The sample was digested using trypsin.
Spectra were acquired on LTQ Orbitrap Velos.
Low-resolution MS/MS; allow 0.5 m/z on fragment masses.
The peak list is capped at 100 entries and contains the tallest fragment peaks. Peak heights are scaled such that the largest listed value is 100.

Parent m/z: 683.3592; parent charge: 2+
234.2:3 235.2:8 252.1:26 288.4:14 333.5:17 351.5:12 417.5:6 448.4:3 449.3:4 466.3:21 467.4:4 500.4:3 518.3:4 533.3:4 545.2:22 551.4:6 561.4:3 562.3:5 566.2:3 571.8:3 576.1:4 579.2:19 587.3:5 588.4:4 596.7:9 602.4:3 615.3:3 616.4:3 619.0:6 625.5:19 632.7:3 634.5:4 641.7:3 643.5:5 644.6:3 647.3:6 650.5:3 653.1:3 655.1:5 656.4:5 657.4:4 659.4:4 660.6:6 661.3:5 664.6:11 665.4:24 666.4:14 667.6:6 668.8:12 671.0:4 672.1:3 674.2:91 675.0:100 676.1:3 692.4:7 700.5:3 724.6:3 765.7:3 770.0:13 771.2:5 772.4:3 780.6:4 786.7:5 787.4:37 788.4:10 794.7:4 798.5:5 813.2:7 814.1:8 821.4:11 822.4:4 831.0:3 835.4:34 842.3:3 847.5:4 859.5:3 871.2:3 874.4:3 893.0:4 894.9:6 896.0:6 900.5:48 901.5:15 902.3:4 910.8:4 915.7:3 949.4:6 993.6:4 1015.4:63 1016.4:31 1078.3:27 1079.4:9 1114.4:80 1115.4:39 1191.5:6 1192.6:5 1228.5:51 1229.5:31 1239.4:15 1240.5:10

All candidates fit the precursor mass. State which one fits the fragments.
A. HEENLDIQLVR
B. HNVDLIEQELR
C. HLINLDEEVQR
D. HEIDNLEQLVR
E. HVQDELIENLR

The answer is B, HNVDLIEQELR. Match counts for b and y ions: 4 for A, 20 for B, 7 for C, 6 for D and 8 for E.

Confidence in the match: 0.99
Fragment matches: 234.2 -> b2-H2O | 252.1 -> b2 | 288.4 -> y2 | 466.3 -> b4 | 467.4 -> b4 iso1 | 545.2 -> y4 | 579.2 -> b5 | 787.4 -> y6 | 788.4 -> y6 iso1 | 821.4 -> b7 | 822.4 -> b7 iso1 | 900.5 -> y7 | 901.5 -> y7 iso1 | 949.4 -> b8 | 1015.4 -> y8 | 1016.4 -> y8 iso1 | 1078.3 -> b9 | 1079.4 -> b9 iso1 | 1114.4 -> y9 | 1115.4 -> y9 iso1 | 1191.5 -> b10 | 1192.6 -> b10 iso1 | 1228.5 -> y10 | 1229.5 -> y10 iso1